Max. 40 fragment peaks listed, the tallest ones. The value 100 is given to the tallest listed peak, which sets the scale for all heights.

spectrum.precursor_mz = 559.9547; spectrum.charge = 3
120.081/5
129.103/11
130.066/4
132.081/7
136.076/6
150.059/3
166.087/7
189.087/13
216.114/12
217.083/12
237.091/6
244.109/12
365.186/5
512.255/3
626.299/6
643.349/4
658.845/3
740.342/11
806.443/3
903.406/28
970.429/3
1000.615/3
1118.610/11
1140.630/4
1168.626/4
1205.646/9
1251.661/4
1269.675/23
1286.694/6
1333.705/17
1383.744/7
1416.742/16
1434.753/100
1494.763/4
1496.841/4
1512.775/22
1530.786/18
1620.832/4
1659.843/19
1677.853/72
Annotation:
166.087,y1 +F
806.443,y7
1205.646,y10 +GRW
1333.705,y11 +Q
1434.753,y12 +T
1620.832,y13 +W
244.109,b2 +GW
1383.744,b12
1512.775,b13 +E
658.845,y11-NH3++
1416.742,y12-H2O
1494.763,b13-H2O
216.114,a2
1677.853,prec
120.081,imm F
Peptide: GWTQGRWPKKSAEF, probability 99%
Calculated mass: 1676.8423 Da
Precursor error: -0.0 ppm
Share of listed intensity explained: 58%
Backbone bonds with an ion: 7 of 13
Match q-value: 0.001
Order taken from the database: G5-W7, P8-A12
Apparently also in the isolation window: SEYNNFKSM [z=2] - y1 150.059, b2 217.083, y2 237.091, y3 365.186, y4 512.255, y5 626.299, y6 740.342, y7 903.406, b8 970.429

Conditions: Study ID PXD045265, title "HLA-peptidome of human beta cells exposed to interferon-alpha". The analysed material came from Homo sapiens. Sample conditions: strain: ECN90 beta-cell line; material: pancreatic beta cells; treatment: interferon-alpha; fraction: odd HPLC fractions pool. The peptides were measured without protease digestion. Note that the instrument was Q Exactive HF.